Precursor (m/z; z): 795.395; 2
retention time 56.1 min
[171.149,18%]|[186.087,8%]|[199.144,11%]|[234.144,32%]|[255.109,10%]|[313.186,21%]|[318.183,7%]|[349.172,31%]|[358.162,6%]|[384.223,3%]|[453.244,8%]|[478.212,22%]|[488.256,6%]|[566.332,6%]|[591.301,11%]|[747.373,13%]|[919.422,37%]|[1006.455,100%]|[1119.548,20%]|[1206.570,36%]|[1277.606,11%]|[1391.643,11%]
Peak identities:
171.149 a2
186.087 int NA
199.144 b2
313.186 b3
384.223 b4
453.244 b5-H2O
488.256 y5
566.332 b6-H2O
747.373 y8
919.422 y10
1006.455 y11
1119.548 y12
1206.570 y13
1277.606 y14
1391.643 y15
Candidate sequences:
#1 VVNASISGDTSAGGQAR, probability 0.99
Formula: C63H108N22O26 | Cleavages seen: 8 of 16 | Protein match: Acyl-CoA thioesterase I/protease I/lysophospholipase L1 (tesA, Q88KH2) | Residues: 60-76 | Taxon: Pseudomonas putida | Neutral mass: 1588.775 Da

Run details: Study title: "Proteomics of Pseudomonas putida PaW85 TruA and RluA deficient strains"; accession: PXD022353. This one is from Pseudomonas putida KT2440. Conditions of this sample: strain: PaW85 (KT2440 isogenic); material: whole cells; genotype: wild type; medium: M9 glucose + casamino acids; time: mid-log phase. The protease here was trypsin. Mass spectrometer: LTQ Orbitrap XL.